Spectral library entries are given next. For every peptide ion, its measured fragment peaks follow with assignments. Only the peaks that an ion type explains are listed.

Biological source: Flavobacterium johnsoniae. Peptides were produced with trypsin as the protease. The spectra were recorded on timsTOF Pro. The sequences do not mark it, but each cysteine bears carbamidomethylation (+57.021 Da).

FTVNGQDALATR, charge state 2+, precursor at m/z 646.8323
221.127 7 a2
249.119 24 b2
315.165 9 y6-NH3++
330.171 7 y3-NH3
347.199 33 y3
348.192 9 b3
434.239 7 a4
444.222 7 b4-H2O
460.287 21 y4
462.230 8 b4
514.265 10 y10-NH3++
531.321 14 y5
573.295 16 y11++
762.344 8 b7
774.408 29 y7
831.433 86 y8
928.442 9 b9-H2O
945.476 100 y9
1044.544 68 y10
1145.595 28 y11
Posterior probability: 0.99

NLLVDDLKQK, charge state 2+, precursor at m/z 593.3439
211.104 5 b2-NH3
258.145 11 y2-NH3
324.193 8 b3-NH3
341.217 28 b3
403.263 7 y3
440.289 5 b4
516.350 8 y4
584.829 9 precursor-NH3++
631.373 19 y5
728.396 4 y6-H2O
729.380 4 y6-NH3
746.412 39 y6
845.473 100 y7
958.553 60 y8
959.559 65 y8 13C
1022.550 4 b9-NH3
Posterior probability: 0.99